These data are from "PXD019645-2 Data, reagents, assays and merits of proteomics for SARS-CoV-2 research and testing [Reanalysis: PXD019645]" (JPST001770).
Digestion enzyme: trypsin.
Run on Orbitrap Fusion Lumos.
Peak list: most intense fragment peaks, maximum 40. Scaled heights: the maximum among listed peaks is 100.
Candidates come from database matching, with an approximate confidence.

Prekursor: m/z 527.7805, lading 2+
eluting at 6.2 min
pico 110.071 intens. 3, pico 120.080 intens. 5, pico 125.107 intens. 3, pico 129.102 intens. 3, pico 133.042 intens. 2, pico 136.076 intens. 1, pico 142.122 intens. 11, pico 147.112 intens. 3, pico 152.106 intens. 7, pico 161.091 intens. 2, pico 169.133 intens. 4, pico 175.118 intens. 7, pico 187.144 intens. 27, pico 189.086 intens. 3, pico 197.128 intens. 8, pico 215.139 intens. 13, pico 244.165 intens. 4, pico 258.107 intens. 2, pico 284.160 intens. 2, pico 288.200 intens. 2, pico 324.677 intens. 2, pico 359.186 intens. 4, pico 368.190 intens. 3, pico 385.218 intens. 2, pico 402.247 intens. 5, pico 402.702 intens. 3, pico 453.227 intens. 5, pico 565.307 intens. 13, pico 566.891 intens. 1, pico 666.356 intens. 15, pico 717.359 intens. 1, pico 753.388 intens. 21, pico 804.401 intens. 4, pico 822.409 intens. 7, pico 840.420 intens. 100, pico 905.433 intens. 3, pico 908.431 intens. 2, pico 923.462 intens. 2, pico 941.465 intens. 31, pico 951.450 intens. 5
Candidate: LTSSTYNLR
Certainty: 99%
Molecular formula: C45H75N13O16
Share of listed intensity explained: 78%
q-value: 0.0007
Observed mass: 1053.546 Da
Order taken from the database: none
Marked peaks: 136.076: imm(Y); 161.091: internal TS-28; 175.118: y1; 187.144: a2; 189.086: internal TS; 197.128: b2-18; 215.139: b2; 284.160: b3-18; 288.200: y2; 324.677: y5-18(2+); 368.190: y6-18(2+); 385.218: y3-17; 402.247: y3; 565.307: y4; 666.356: y5; 753.388: y6; 822.409: y7-18; 840.420: y7; 923.462: y8-18; 941.465: y8